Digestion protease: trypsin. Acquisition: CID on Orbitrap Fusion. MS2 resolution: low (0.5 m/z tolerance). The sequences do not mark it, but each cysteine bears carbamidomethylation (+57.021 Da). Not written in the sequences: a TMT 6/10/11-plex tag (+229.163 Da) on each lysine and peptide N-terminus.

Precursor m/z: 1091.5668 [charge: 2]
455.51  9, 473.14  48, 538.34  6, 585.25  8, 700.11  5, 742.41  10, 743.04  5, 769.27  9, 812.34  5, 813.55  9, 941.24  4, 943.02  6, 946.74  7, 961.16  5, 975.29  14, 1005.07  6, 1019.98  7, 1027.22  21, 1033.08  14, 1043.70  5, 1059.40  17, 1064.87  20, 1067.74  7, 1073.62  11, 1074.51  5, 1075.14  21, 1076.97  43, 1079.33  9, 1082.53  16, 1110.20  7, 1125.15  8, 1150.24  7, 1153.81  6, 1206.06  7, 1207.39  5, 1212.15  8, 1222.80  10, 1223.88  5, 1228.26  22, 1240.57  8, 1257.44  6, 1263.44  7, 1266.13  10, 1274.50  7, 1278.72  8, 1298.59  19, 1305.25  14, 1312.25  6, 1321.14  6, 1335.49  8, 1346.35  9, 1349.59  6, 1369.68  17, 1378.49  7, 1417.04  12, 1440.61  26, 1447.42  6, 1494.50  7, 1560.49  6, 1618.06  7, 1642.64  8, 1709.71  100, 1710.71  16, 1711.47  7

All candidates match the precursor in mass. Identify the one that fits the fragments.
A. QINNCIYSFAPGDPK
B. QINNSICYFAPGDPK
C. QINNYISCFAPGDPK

Answer: C
The number of matched b and y ions is 9 for A, 10 for B and 12 for C.

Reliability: 0.98
Explained peaks: 473.14 = y2 | 585.25 = b3 | 742.41 = y5 | 813.55 = y6 | 975.29 = b6 | 1082.53 = parent-H2O++ | 1207.39 = y9 | 1222.80 = b8 | 1223.88 = b8 isotope | 1369.68 = b9 | 1440.61 = b10 | 1709.71 = b13 | 1710.71 = b13 isotope